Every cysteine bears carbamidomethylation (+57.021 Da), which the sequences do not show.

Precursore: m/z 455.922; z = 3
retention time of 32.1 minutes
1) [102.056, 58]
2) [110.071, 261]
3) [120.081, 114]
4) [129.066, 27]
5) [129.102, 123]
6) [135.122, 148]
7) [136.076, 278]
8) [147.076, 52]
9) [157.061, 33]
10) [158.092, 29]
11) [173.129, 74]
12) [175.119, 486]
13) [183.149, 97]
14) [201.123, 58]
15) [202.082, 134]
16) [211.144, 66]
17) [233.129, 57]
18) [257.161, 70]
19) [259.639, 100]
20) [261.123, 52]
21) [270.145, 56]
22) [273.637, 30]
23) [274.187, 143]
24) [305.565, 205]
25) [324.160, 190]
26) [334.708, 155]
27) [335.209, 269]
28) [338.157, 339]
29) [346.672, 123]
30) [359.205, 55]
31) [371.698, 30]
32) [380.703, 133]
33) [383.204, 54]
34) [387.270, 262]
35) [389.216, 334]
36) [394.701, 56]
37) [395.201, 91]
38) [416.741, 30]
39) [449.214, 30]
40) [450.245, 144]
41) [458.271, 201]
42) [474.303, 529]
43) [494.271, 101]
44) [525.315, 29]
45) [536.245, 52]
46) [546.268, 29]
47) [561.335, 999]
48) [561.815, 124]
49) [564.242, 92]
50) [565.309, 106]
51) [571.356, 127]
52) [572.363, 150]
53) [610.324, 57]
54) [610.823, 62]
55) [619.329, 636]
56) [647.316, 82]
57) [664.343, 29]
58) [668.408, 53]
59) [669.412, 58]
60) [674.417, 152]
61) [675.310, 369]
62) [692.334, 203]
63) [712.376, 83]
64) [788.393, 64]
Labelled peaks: y1 +R (175.119), y2 +V (274.187), y3 +L (387.270), y4 +S (474.303), y5 +S (561.335), y6 +I (674.417), y9(2+) +RYE (561.815), y10(2+) +D (619.329), b5 (692.334), b5(2+) (346.672), y1-NH3 (158.092), y2-NH3 (257.161), y10-H2O(2+) (610.324), b3-NH3 (383.204), b4-NH3 (546.268), b4-NH3(2+) (273.637), b5-NH3 (675.310), b5-NH3(2+) (338.157), b6-NH3 (788.393), b6-NH3(2+) (394.701), a5 (664.343), precursor-NH3(3+) (450.245), int. IS-CO (173.129), int. IS (201.123), int. RYE (449.214), int. DRYE (564.242), imm E (102.056), imm Y (136.076), y10-H2O(2+)+i (610.823)
Best hit: KDRYEISSLVR 0.99
Chemical formula: C59H100N18O19; Bonds covered: 8 of 10; Taxon: Mus musculus; Precursor neutral mass: 1364.744 Da

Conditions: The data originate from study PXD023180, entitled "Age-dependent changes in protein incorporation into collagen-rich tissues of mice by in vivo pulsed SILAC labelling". Organism: Mus musculus. Conditions of this sample: treatment: pulsed SILAC heavy lysine diet. Enzyme: trypsin. The peptide ions were fragmented by HCD.